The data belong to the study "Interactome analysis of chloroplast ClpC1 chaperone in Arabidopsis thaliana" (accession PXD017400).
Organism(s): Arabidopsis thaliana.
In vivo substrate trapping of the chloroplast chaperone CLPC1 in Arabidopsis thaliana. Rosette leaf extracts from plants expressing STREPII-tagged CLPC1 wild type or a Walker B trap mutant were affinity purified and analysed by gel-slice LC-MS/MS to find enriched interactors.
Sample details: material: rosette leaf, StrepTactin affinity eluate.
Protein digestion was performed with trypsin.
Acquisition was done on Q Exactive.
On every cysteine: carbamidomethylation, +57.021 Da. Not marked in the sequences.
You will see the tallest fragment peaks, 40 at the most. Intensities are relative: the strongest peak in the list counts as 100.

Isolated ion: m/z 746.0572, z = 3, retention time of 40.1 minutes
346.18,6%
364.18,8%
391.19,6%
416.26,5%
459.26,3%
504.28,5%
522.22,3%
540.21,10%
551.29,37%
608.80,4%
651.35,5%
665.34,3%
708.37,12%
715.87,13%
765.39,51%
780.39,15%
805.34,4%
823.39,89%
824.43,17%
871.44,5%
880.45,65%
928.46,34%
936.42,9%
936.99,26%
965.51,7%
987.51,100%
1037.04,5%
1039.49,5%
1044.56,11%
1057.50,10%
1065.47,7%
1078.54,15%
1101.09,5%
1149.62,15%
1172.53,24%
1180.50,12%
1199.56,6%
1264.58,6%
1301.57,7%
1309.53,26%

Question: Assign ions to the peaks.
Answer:
416.26  y4
551.29  y10 2+
608.80  y11 2+
665.34  y12 2+
715.87  y13 2+
780.39  y14 2+
880.45  y16 2+
936.99  y17 2+
987.51  y18 2+
1037.04  y19 2+
1199.56  y11-NH3
871.44  y16-H2O 2+
459.26  b4-H2O

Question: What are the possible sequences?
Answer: YVTLLSETLDGLEDRDAVAR
Confidence: 0.99
Not ruled out: none found

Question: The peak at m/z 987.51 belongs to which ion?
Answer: m/z 987.51 is identified as y18 2+, representing the last 18 residues (TLLSETLDGLEDRDAVAR), charge 2+.

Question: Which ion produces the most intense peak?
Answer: The identity of the m/z 987.51 peak is y18 2+: the last 18 residues (TLLSETLDGLEDRDAVAR), charge 2+.

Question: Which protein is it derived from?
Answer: Uncharacterized protein At4g37920 (At4g37920, Q84WN0), residues 190 to 209; it is shared, with other genes numbering 4.

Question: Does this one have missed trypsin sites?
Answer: 1 (after R15).